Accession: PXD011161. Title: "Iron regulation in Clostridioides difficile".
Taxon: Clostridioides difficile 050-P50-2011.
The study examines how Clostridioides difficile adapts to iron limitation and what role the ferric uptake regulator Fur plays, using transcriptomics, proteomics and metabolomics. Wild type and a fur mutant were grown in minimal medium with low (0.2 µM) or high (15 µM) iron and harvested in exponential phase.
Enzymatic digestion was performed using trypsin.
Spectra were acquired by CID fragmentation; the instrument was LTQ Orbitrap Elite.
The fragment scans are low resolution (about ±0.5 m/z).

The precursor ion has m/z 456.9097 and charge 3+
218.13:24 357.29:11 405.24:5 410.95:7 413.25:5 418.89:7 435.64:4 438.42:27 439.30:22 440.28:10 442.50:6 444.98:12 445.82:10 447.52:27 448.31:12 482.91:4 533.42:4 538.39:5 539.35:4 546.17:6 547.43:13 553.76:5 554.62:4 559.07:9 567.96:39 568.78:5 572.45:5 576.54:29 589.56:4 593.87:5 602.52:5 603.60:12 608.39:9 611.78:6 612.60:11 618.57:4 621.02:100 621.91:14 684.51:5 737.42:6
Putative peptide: KFEKVEFNEAK, almost certain, 99%
PTMs: none
Molecular formula: C63H97N15O19
Bond coverage: 7 of 10
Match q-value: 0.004
Measured neutral mass: 1367.707 Da
Assignments: 218.13: y2, 405.24: b3, 418.89: y7(2+), 482.91: y8(2+), 533.42: b4, 547.43: y9(2+), 576.54: b9(2+), 608.39: y5, 621.02: y10(2+), 737.42: y6